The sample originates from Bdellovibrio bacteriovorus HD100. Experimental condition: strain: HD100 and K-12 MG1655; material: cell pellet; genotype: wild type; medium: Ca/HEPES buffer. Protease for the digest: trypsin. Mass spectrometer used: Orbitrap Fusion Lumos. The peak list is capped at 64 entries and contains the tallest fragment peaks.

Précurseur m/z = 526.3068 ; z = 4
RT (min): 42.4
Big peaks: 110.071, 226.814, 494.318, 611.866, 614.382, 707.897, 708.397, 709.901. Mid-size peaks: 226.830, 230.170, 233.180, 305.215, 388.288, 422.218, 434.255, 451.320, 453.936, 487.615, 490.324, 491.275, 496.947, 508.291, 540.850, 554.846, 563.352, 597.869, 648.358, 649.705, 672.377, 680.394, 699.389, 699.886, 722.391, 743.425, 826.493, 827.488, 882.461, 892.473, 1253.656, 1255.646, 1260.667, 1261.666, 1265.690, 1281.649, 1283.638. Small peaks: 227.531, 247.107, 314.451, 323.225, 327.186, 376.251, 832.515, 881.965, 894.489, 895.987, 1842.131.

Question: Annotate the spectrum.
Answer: b5++ = 611.866, immonium H = 110.071, y2 = 614.382, y1 = 451.320, b4++ = 554.846, b3++ = 490.324, cleaved tag = 305.215, y3 = 743.425, b1 = 434.255, b7+++ = 496.947, b6+++ = 453.936, b6++ = 680.394

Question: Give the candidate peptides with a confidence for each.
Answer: (+304.21)-ELK(+304.21)ENHEYK(+304.21)
Conf.: secure

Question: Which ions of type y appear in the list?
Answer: y1, y2 and y3.

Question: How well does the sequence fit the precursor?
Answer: -0.4 ppm, based on a calculated m/z of 526.3070.